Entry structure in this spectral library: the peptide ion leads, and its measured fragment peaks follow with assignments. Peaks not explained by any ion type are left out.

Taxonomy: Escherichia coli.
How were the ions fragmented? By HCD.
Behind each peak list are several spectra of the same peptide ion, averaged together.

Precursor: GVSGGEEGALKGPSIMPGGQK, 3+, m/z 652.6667
1212.680 (4) [y12], 1099.588 (7) [y11], 971.497 (24) [y10], 914.477 (9) [y9], 900.452 (30) [y19(2+)]
856.933 (12) [y18(2+)], 828.424 (9) [y17(2+)], 735.395 (10) [y15(2+)], 670.873 (11) [y14(2+)], 617.308 (12) [y6]
606.842 (4) [y12(2+)], 550.299 (7) [y11(2+)], 486.267 (43) [y5], 389.212 (4) [y4], 340.161 (6) [b5-H2O]
331.124 (4) [int(SGGE)], 244.129 (4) [b3], 242.186 (3) [int(LK)], 202.082 (4) [int(SGG)], 201.123 (4) [int(SI)]
173.128 (6) [int(SI-CO)], 157.097 (25) [b2], 147.113 (7) [y1], 145.061 (5) [int(SG)], 130.086 (4) [y1-NH3]
129.102 (100) [a2]
Confidence in the match: firm, 99%

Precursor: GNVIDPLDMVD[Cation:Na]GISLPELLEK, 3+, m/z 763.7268
1248.553 (9) [b12], 1235.646 (8) [y11], 928.537 (11) [y8], 728.420 (32) [y6], 693.287 (8) [int(PLDMVD[Cation:Na])]
582.316 (6) [int(PELLE)], 502.324 (13) [y4], 441.198 (8) [int(DPLD)], 389.241 (14) [y3], 276.156 (14) [y2]
271.141 (31) [b3], 258.145 (18) [y2-H2O], 243.147 (10) [a3], 227.103 (28) [int(PE)], 199.108 (6) [int(PE-CO)]
172.072 (100) [b2], 155.046 (21) [b2-NH3], 147.113 (25) [y1], 130.087 (11) [y1-NH3], 129.102 (14) [y1-H2O]
Confidence in the match: firm, 99%